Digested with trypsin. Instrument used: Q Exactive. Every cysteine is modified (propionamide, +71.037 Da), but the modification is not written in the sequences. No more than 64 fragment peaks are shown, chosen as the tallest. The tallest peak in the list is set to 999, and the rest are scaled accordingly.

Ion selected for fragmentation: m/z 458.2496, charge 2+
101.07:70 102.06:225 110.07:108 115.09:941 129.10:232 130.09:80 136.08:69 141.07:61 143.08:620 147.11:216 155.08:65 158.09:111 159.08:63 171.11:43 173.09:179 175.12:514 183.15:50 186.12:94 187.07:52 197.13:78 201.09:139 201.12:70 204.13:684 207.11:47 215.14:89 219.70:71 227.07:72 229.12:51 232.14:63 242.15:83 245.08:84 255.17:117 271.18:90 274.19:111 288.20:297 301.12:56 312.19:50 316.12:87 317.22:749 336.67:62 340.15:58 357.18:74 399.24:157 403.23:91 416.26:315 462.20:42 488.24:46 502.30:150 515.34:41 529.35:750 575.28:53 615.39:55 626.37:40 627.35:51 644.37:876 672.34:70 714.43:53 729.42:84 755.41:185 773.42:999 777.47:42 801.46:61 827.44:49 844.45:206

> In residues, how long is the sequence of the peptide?
Length: 8 residues.

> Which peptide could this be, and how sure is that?
AAEDLQLR
Certainty: almost certain, 99%

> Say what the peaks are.
- y1, 175.12
- y2, 288.20
- y3, 416.26
- y4, 529.35
- y5, 644.37
- y6, 773.42
- y7, 844.45
- b2, 143.08
- y1-NH3, 158.09
- y2-NH3, 271.18
- y3-NH3, 399.24
- y5-H2O, 626.37
- y5-NH3, 627.35
- y6-H2O, 755.41
- a2, 115.09
- AE-CO internal, 173.09
- AE internal, 201.09
- DL-CO internal, 201.12
- ED-H2O internal, 227.07
- DL internal, 229.12
- LQ internal, 242.15
- ED internal, 245.08
- AED internal, 316.12
- DLQ internal, 357.18
- imm(Q), 101.07
- imm(E), 102.06

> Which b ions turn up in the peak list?
b2.

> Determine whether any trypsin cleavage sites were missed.
No, none.

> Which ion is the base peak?
The identity of the m/z 773.42 peak is y6: the last 6 residues (EDLQLR), charge 1+.